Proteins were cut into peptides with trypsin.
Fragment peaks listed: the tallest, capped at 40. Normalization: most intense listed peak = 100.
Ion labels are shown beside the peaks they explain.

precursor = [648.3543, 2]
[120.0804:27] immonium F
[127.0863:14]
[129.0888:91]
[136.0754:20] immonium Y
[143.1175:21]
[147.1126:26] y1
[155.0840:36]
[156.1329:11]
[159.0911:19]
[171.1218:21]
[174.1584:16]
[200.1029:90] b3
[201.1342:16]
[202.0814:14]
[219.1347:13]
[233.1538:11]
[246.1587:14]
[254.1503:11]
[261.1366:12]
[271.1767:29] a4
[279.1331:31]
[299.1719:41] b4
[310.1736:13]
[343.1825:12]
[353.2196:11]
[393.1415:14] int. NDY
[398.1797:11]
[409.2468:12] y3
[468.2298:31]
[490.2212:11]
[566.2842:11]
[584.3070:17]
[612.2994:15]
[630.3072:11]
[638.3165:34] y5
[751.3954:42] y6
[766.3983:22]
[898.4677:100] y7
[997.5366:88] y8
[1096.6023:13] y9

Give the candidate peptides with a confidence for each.
GAAVVFINDYVK
ID confidence: confident
Competing matches: none

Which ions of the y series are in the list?
y1, y3, y5, y6, y7, y8 and y9.

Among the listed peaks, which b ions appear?
b3 and b4.

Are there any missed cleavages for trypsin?
None.

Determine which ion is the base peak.
For m/z 898.4677, the assignment is y7: the last 7 residues (FINDYVK), charge 1+.